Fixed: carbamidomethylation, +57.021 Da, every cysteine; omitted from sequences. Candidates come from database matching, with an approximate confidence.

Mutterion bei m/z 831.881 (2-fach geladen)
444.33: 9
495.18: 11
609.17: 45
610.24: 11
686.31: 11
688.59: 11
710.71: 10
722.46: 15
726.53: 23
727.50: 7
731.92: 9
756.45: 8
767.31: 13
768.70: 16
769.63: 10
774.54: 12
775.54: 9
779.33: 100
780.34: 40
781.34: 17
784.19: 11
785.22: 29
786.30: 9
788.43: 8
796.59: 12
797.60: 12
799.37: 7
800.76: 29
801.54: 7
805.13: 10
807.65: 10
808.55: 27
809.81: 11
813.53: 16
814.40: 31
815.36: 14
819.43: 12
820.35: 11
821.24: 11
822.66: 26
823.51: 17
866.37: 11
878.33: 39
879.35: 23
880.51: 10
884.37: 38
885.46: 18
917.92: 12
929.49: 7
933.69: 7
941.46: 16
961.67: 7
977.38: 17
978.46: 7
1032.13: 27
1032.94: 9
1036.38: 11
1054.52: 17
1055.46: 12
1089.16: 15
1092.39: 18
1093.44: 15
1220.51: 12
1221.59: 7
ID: LEEAGADVVGLNCCR, probability 0.99
Modifications: only the fixed ones | Calculated mass: 1661.7501 Da | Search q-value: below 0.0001
Peak assignments:
- 495.18: y3
- 609.17: y4
- 779.33: y6
- 878.33: y7
- 977.38: y8
- 1092.39: y9
- 1220.51: y11
- 686.31: b7
- 785.22: b8
- 884.37: b9
- 941.46: b10
- 1054.52: b11
- 767.31: b8-H2O
- 866.37: b9-H2O
- 1036.38: b11-H2O
- 610.24: y4 iso1
- 780.34: y6 iso1
- 786.30: b8 iso1
- 879.35: y7 iso1
- 885.46: b9 iso1
- 978.46: y8 iso1
- 1055.46: b11 iso1
- 1093.44: y9 iso1
- 1221.59: y11 iso1

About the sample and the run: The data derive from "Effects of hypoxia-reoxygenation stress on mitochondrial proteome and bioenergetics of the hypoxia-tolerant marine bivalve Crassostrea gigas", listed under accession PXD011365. The sample is from Magallana gigas. Recorded for this sample: material: gill mitochondria; extract: phosphoprotein-enriched mitochondrial proteins. Digestion of the proteins employed trypsin. Ion dissociation was performed by CID. MS2 resolution: low (0.5 m/z tolerance).